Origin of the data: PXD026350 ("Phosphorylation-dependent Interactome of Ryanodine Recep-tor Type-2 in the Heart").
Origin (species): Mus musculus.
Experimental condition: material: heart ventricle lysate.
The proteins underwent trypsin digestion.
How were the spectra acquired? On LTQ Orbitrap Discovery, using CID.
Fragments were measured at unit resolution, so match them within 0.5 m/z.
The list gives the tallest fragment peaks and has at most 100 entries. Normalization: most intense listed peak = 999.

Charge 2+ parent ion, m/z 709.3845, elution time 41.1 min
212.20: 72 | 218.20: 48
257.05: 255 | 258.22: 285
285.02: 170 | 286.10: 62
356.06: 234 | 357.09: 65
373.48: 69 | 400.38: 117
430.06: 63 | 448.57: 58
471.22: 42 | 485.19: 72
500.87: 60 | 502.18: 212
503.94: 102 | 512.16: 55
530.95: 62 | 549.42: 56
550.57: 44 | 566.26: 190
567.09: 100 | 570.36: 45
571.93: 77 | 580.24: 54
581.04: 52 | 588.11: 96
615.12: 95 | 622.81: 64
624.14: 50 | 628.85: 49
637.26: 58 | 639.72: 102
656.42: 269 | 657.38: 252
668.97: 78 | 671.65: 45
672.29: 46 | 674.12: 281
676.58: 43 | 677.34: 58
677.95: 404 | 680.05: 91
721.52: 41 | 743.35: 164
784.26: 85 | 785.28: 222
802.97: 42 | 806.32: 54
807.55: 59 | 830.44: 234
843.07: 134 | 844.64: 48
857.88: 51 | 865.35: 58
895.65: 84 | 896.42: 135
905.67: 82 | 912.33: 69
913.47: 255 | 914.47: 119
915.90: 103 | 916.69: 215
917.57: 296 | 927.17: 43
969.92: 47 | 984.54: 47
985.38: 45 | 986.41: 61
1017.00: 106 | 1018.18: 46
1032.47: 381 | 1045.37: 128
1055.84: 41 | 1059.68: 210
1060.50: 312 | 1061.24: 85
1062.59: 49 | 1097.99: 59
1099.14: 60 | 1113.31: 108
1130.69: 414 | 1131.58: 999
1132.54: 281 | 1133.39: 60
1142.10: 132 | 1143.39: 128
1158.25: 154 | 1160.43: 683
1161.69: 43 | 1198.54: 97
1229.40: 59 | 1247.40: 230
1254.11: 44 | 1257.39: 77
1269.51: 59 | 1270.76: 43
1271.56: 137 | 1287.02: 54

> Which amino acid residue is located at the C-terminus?
It is lysine (K).

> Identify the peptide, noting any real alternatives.
[+57.0215]-LSQDSSQIELLK
Confidence: 85%
Also possible: something else (prob. 15%)

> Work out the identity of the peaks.
502.18 y4
743.35 y6
830.44 y7
917.57 y8
1032.47 y9
1160.43 y10
1247.40 y11
258.22 b2
588.11 b5
1045.37 b9
1271.56 b11
485.19 y4-NH3
785.28 b7-H2O
615.12 y5 or y11-H2O++

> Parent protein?
Ryanodine receptor 2 (Ryr2, E9Q401), residues 3957 to 3968 (shared; other genes: 1).

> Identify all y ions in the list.
y4, y6, y7, y8, y9, y10 and y11.

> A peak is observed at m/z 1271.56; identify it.
Peak m/z 1271.56 -> b11: the first 11 residues (LSQDSSQIELL), charge 1+.

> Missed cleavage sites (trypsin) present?
Missed cleavages: none.